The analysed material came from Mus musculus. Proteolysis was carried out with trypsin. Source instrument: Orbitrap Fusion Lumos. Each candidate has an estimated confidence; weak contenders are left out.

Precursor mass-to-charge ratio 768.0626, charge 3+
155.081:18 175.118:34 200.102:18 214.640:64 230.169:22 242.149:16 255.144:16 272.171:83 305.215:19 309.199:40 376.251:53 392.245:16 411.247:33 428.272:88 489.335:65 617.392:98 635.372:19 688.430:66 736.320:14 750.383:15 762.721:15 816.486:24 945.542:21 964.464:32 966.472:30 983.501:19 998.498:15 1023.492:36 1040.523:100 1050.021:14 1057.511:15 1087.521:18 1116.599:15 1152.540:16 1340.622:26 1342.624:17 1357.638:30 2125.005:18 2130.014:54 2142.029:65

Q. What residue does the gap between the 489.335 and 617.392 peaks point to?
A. A residue mass of 128.059, that of glutamine (Q), matches the observed gap of 128.057.

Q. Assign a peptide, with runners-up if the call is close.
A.
  (+304.21)-ALQAQESTEGPGTGQDRPR: 0.99

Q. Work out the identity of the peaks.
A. GP internal = 155.081; y1 = 175.118; QA internal = 200.102; y3^2 = 214.640; LQ internal = 242.149; y2-NH3 = 255.144; y2 = 272.171; tag ion = 305.215; b1 = 376.251; y3-NH3 = 411.247; y3 = 428.272; b2 = 489.335; b3 = 617.392; b4 = 688.430; b5 = 816.486; y9-NH3 = 966.472; y9 = 983.501; y10-NH3 = 1023.492; y10 = 1040.523; y11-NH3 = 1152.540; y13-NH3 = 1340.622; y13 = 1357.638